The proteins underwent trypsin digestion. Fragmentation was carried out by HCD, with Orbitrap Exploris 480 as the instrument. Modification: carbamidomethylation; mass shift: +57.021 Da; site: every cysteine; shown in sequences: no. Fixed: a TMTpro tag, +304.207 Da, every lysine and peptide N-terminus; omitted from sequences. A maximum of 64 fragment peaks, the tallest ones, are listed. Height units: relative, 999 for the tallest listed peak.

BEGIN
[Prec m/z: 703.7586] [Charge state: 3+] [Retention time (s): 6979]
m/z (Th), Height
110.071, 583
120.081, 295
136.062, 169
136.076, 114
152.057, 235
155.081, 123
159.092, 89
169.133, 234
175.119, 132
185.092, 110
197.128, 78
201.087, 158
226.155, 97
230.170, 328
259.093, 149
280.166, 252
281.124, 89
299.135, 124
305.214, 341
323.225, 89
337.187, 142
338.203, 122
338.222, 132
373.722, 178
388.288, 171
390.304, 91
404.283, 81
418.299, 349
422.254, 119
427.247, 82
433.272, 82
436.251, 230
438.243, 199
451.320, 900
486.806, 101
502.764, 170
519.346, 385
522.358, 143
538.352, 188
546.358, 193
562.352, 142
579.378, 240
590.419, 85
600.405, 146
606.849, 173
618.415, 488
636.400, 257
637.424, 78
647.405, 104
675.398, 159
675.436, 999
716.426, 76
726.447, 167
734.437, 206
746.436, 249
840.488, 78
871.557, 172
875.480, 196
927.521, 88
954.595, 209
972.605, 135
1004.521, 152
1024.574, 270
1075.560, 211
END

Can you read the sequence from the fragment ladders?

The precursor ion (m/z 703.7586, charge 3+) has a neutral mass of 2108.254 Da.

y-ion series, C-terminus onward, starting at 19.018 (water plus a proton):
y1 451.320: +432.302 = K(+304.21)
y2 579.378: +128.058 = Q
y3 726.447: +147.069 = F
y4 840.488: +114.041 = N
y5 927.521: +87.033 = S
y6 1024.574: +97.053 = P
Step from the last y ion to MH+: 1084.69 = an unread stretch

b-ion series, N-terminus onward, starting at 1.007 (a proton):
b1 418.299: +417.292 = L/I with the terminal +304.21
b2 519.346: +101.047 = T
b3 618.415: +99.069 = V
b4 675.436: +57.021 = G
b6 871.557: +196.121 = a gap that could be P + V
b7 972.605: +101.048 = T

b 972.605 plus y 1024.574 differs from the neutral mass plus two protons by 113.09 = L/I

What the steps support is LTVG[196.121]TLPSNFQK; they leave the rest open. I and L are not distinguished.

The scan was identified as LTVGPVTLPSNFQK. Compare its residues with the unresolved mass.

- PV: calculated 196.121, observed 196.121
Its calculated mass is 2108.249 Da, and the precursor gives 2108.254.

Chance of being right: 99%
Peaks accounted for: 120.08 -> Imm-F; 155.08 -> internal GP; 169.13 -> internal PV-CO; 185.09 -> internal PS; 197.13 -> internal PV; 281.12 -> internal PSN-H2O; 299.14 -> internal PSN; 305.21 -> tag ion; 390.30 -> a1; 418.30 -> b1; 451.32 -> y1; 519.35 -> b2; 562.35 -> y2-NH3; 579.38 -> y2; 590.42 -> a3; 600.41 -> b3-H2O; 618.42 -> b3; 675.44 -> b4; 726.45 -> y3; 840.49 -> y4; 871.56 -> b6; 927.52 -> y5; 954.60 -> b7-H2O; 972.61 -> b7; 1024.57 -> y6
Probably co-isolated: LQEAEEAVEAVNAK [z=3] - 522.36 -> y2; 546.36 -> b2; 636.40 -> y3; 675.40 -> b3; 746.44 -> b4; 875.48 -> b5; 1004.52 -> b6; 1075.56 -> b7